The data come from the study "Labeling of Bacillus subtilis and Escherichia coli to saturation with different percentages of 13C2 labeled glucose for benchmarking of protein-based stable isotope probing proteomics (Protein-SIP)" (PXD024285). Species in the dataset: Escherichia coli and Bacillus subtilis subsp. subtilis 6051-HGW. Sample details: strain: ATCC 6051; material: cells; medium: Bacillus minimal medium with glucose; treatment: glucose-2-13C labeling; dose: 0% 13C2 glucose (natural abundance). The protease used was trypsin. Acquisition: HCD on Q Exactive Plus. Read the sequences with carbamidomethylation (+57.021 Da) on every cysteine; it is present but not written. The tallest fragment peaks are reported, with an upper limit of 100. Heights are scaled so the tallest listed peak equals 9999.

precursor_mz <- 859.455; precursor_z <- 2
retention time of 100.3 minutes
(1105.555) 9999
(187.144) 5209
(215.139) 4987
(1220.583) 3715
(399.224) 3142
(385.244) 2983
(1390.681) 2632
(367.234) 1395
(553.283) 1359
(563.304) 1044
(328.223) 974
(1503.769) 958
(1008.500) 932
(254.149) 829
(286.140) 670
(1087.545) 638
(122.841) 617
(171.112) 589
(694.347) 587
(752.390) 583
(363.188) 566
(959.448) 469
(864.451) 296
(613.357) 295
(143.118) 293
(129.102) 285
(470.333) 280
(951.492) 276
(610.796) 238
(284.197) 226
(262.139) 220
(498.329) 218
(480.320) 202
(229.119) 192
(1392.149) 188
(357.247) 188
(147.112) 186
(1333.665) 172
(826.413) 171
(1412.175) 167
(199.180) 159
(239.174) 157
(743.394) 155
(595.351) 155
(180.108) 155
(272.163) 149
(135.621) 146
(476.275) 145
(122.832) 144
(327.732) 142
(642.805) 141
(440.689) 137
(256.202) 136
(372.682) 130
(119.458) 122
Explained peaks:
147.112: y1 +K
262.139: y2 +D
363.188: y3 +T
476.275: y4 +L
563.304: y5 +S
694.347: y6 +M
864.451: y8 +GI
1008.500: y10 +GS
1105.555: y11 +P
553.283: y11^2
1220.583: y12 +D
610.796: y12^2
1333.665: y13 +I
1390.681: y14 +G
1503.769: y15 +I
752.390: y15^2
215.139: b2 +TI
328.223: b3 +I
385.244: b4 +G
498.329: b5 +I
613.357: b6 +D
129.102: y1-18
1087.545: y11-18
367.234: b4-18
480.320: b5-18
595.351: b6-18
187.144: a2
357.247: a4
470.333: a5
143.118: IG-28 internal
171.112: IG internal
229.119: ID internal
284.197: IIG internal
286.140: GID internal
399.224: IGID internal
First choice: TIIGIDPGSGIMSLTDK (high)
Chemical formula: C74H128N18O26S
Matched intensity: 91%
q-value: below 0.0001
Source protein: Glycine betaine-binding protein OpuAC (opuAC, P46922)
Order taken from the database: T1-I2, G8-S9, G10-I11